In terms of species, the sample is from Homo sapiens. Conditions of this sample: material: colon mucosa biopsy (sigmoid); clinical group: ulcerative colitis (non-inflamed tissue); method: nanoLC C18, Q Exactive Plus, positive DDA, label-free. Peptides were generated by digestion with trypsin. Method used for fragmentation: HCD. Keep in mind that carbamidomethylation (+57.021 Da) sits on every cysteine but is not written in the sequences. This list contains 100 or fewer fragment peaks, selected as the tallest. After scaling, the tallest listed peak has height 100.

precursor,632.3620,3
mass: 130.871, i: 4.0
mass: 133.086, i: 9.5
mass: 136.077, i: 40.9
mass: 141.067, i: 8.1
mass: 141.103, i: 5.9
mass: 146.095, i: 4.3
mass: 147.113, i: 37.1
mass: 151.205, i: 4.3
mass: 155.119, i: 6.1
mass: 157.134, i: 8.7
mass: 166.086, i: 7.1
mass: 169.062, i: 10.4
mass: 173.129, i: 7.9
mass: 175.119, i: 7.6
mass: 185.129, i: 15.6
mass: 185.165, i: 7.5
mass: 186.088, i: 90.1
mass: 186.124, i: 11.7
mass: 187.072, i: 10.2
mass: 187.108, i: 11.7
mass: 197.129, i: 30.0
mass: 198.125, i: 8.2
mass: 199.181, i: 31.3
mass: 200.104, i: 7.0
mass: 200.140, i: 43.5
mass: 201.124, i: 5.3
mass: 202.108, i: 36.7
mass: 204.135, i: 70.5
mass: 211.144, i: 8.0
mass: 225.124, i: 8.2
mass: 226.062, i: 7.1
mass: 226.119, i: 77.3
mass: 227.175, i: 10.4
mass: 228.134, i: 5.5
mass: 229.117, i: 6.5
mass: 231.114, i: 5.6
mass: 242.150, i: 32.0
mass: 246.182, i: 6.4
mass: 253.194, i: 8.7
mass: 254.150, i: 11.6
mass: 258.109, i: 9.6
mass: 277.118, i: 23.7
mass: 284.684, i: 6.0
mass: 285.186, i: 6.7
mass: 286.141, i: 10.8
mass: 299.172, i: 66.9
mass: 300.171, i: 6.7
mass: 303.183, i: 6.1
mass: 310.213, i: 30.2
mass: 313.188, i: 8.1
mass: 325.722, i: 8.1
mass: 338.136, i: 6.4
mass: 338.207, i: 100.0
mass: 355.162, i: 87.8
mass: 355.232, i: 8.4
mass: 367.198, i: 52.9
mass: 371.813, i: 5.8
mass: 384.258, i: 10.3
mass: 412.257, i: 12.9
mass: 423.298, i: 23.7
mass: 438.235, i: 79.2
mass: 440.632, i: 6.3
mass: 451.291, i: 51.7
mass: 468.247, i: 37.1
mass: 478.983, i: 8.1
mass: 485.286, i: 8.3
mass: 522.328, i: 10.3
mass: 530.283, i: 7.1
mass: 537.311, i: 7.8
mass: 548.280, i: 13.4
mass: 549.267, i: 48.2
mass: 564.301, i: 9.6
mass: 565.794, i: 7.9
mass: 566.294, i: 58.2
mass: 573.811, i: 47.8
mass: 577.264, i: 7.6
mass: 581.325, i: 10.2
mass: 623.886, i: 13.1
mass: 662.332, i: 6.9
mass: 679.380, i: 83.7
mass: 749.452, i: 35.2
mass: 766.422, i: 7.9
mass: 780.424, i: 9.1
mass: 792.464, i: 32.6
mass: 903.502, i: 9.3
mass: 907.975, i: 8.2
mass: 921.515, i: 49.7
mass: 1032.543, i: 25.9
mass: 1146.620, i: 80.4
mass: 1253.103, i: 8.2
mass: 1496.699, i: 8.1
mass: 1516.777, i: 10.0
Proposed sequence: (-17.03)-QLLLANLPQELLQAYGK
Posterior probability: 99%
PTMs: cyclisation to pyroglutamate on the N-terminus
Formula: C88H143N21O25
Monoisotopic mass: 1894.0564 Da
Mass error: +4.1 ppm
Protein match: 11-beta-hydroxysteroid dehydrogenase type 2 (HSD11B2, P80365)
Residues: 281-297
Protein's organism: Homo sapiens
Neutral mass: 1894.064 Da
Fragment annotation: y1 147.113; y2 204.135; y3 367.198; y4 438.235; y5 566.294; y6 679.380; y7 792.464; y8 921.515; y10 1146.620; y10²⁺ 573.811; b2 225.124; b3 338.207; b4 451.291; b5 522.328; b7 749.452; y2-H2O 186.124; y2-NH3 187.108; y5-NH3 549.267; y8-H2O 903.502; y9-NH3 1032.543; a2 197.129; a3 310.213; a4 423.298; int(LA-CO) 157.134; int(LA) 185.129; int(AN) 186.088; int(PQ-CO) 198.125; int(LL-CO) 199.181; int(QA) 200.104; int(NL-CO) 200.140; int(LP) 211.144; int(PQ) 226.119; int(LL) 227.175; int(NL) 228.134; int(LQ) 242.150; int(QE) 258.109; int(LAN) 299.172; int(LQA) 313.188; int(PQE) 355.162; int(LLAN) 412.257; int(LPQE) 468.247; imm Y 136.077